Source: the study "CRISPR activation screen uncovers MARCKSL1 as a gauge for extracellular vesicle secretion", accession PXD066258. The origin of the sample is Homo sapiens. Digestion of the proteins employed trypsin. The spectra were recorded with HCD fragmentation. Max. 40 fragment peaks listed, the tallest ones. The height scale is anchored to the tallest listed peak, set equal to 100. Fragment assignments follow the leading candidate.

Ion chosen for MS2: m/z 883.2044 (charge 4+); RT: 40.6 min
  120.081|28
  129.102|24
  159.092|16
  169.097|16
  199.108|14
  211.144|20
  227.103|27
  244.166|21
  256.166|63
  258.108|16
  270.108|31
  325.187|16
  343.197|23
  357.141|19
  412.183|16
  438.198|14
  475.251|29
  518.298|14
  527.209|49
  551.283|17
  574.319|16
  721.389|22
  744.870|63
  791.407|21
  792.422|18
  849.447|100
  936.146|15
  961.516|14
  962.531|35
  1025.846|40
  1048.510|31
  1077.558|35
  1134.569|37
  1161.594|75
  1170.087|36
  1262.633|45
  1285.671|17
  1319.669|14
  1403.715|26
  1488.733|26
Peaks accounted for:
m/z 129.102: y1-H2O
m/z 159.092: imm W
m/z 244.166: y2
m/z 256.166: b3
m/z 1262.633: y23^2
Peptide candidates:
1. AALLSPGDPAIWAGLMAAC(cam)HADDKLALVNNTQPK 0.60
2. anything else 0.40